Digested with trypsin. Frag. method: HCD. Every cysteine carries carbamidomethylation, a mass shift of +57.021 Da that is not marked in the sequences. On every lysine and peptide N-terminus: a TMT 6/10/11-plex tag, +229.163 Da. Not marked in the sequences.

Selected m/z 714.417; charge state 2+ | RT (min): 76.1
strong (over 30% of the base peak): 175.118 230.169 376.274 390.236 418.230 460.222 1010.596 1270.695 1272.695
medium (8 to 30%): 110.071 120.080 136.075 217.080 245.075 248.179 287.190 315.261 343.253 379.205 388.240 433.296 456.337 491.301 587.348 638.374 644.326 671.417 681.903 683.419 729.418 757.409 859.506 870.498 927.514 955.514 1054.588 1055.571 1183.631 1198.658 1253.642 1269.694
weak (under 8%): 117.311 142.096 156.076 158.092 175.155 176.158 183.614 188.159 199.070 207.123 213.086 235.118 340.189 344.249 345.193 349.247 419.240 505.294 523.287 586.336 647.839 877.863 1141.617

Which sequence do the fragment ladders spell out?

Neutral precursor mass: 1426.819 Da, from m/z 714.417 at charge 2+.

y ions in order from the C-terminus, measured from water plus a proton (19.018):
y1 175.118: +156.100 = R
y(n) 671.417: +496.299 = an unread stretch
y(n) 1010.596: +339.179 = an unread stretch
Step from the last y ion to MH+: 417.23 = possibly G + M, or S + T, after taking off the terminal +229.16

b ions: N-terminus first, starting mass one proton (1.007):
b1 287.190: +286.183 = G with the terminal +229.16
b2 418.230: +131.040 = M
b4 644.326: +226.096 = possibly E + P
b5 757.409: +113.083 = L/I
b6 870.498: +113.089 = L/I
b7 927.514: +57.016 = G
b8 1055.571: +128.057 = Q
From the last b ion to the whole peptide (MH+, less water): 354.25 = an unread stretch

Joining the ladders at b 1055.571 and y 175.118: 198.15 = a mass that would fit V + V

Result: GM(226.096 Da)LLGQ(198.15 Da)R, incomplete where a mass is shown. Any L could be I.

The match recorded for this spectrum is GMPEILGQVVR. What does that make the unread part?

PE accounts for the 226.096 gap (calc. 226.095).
VV accounts for the 198.15 gap (calc. 198.137).
The peptide's calculated mass is 1426.817 Da.

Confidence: 0.99
Ion assignments: 158.092 y1-NH3, 175.118 y1, 230.169 cleaved tag, 287.190 b1, 390.236 a2, 418.230 b2, 644.326 b4, 671.417 y6, 729.418 a5, 757.409 b5, 870.498 b6, 927.514 b7, 1010.596 y9, 1055.571 b8